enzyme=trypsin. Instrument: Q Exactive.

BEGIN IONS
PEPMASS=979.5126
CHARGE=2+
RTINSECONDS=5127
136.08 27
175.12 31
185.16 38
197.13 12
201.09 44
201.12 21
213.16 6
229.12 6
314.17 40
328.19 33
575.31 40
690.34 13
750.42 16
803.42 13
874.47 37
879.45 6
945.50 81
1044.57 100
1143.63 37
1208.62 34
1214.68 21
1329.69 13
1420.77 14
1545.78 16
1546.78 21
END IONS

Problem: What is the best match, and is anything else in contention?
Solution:
  AEIVDTDAVVAALDEGTLR: 99%

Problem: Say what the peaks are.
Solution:
175.12	y1
185.16	int(IV-CO)
201.09	b2
201.12	int(LD-CO)
213.16	int(IV)
229.12	int(LD)
314.17	b3
328.19	int(IVD)
575.31	y5
690.34	y6
803.42	y7
874.47	y8
879.45	y17++
945.50	y9
1044.57	y10
1143.63	y11
1214.68	y12
1329.69	y13
1545.78	y15
1546.78	y15 iso1

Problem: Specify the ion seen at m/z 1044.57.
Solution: The peak at m/z 1044.57 is y10: the last 10 residues (VAALDEGTLR), charge 1+.